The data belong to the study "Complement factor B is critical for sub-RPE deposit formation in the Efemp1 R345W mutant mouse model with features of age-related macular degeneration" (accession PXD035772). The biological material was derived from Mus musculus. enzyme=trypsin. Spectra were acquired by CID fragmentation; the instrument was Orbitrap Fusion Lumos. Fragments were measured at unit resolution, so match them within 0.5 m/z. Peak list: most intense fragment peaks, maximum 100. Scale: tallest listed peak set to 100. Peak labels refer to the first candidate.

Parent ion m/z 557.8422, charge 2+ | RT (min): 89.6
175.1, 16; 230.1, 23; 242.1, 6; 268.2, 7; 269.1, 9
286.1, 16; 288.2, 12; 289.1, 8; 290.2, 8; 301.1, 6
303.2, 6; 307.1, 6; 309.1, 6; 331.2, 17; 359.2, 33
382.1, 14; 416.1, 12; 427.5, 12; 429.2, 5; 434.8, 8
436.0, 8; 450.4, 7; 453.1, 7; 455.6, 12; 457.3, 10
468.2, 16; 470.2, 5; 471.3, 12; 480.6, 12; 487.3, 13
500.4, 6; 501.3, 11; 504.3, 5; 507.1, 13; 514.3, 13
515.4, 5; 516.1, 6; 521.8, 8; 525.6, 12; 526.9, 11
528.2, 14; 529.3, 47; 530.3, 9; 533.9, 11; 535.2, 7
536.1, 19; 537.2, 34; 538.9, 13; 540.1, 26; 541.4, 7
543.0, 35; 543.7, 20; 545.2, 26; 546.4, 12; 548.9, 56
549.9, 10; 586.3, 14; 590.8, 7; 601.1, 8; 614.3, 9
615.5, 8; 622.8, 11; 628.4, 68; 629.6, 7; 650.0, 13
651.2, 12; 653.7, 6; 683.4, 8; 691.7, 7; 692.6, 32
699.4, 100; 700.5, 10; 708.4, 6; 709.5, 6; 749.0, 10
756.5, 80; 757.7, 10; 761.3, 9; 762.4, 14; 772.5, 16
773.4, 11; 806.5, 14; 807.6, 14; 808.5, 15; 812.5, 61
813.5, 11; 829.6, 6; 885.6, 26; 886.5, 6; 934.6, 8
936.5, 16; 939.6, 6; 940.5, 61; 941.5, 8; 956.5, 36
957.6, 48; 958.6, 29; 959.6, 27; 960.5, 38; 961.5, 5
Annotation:
y1 +R: 175.1
y2 +Q: 303.2
y4 +AL: 487.3
y5 +V: 586.3
y6 +L: 699.4
y7 +G: 756.5
b1 +(tmt)-E: 359.2
b3 +GL: 529.3
b4 +V: 628.4
b6 +AL: 812.5
b7 +Q: 940.5
y2-NH3: 286.1
y4-NH3: 470.2
a1: 331.2
a3: 501.3
b2 or y3: 416.1
precursor-H2O²⁺: 548.9
b3 iso1: 530.3
b4 iso1: 629.6
y6 iso1: 700.5
y7 iso1: 757.7
b6 iso1: 813.5
b7 iso1: 941.5
Candidate sequences:
#1 (tmt)-EGLVALQR (prob. 99%)
Modifications: a TMT 6/10/11-plex tag on the N-terminus
Molecular formula: C46[13C]4H88N13[15N]O14
Theoretical neutral mass: 1113.6709 Da
Intensity explained: 40%
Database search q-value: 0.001
Source protein: Lipopolysaccharide-binding protein (Lbp, Q61805)
Protein's organism: Mus musculus
Measured neutral mass: 1113.670 Da